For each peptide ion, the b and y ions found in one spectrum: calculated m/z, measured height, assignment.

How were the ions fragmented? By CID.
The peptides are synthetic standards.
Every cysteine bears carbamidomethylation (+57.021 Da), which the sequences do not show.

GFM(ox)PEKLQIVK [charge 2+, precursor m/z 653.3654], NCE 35
205.097 | 100 b2
246.181 | 300 y2
352.133 | 900 b3
359.265 | 300 y3
474.236 | 300 b8²⁺
477.803 | 1300 y8²⁺
487.324 | 400 y4
530.778 | 700 b9²⁺
551.320 | 4700 y9²⁺
578.228 | 400 b5
580.313 | 400 b10²⁺
600.408 | 900 y5
624.855 | 2000 y10²⁺
706.323 | 200 b6
728.503 | 600 y6
819.407 | 400 b7
857.545 | 300 y7
947.466 | 500 b8
954.598 | 10000 y8
1060.550 | 1300 b9
1101.634 | 300 y9
1159.618 | 1300 b10

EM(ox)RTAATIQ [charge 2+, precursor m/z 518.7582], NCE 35
147.076 | 700 y1
260.160 | 2300 y2
361.208 | 1300 y3
380.719 | 600 y7²⁺
389.182 | 300 b7²⁺
432.245 | 1100 y4
433.186 | 400 b3
445.724 | 1899 b8²⁺
454.237 | 900 y8²⁺
503.282 | 1100 y5
534.234 | 200 b4
604.330 | 200 y6
605.271 | 800 b5
676.308 | 2100 b6
760.431 | 1200 y7
777.356 | 2700 b7
890.440 | 10000 b8
907.467 | 500 y8

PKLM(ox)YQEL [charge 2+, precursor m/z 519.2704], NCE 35
226.155 | 1300 b2
243.641 | 400 b4²⁺
261.145 | 1100 y2
339.239 | 800 b3
389.203 | 1500 y3
453.723 | 10000 b7²⁺
470.744 | 300 y7²⁺
486.274 | 3601 b4
552.266 | 1899 y4
649.338 | 1801 b5
699.302 | 500 y5
777.396 | 6001 b6
812.386 | 1500 y6
906.439 | 2900 b7
940.481 | 300 y7